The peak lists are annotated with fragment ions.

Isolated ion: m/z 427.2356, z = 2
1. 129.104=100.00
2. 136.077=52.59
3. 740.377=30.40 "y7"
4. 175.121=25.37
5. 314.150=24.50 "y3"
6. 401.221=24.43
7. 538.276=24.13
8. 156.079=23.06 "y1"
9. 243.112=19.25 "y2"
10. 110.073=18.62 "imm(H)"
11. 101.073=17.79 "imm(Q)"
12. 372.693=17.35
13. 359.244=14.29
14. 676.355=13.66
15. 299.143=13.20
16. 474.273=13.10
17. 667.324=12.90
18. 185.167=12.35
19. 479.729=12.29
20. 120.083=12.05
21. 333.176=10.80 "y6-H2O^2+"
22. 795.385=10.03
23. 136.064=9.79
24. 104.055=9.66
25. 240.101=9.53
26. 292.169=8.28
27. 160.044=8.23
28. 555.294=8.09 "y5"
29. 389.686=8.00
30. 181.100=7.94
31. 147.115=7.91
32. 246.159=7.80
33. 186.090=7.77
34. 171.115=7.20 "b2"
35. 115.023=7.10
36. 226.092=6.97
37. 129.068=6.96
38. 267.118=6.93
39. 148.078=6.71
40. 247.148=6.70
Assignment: IGQQIASH (confidence 99%)
Molecular formula: C36H60N12O12; Calculated monoisotopic mass: 852.4454 Da; Bond coverage: 6 of 7; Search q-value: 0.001; Precursor neutral mass: 852.457 Da; Termini: one end was not made by the enzyme; Order not fixed by the main ion series: Q4-I5

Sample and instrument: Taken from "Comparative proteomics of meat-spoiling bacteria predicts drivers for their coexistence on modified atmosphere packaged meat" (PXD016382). Sample details: material: bacterial cells; medium: meat simulation medium; time: exponential growth phase. Peptides were generated by digestion with trypsin. The instrument was Q Exactive HF-X, and the fragmentation method was HCD.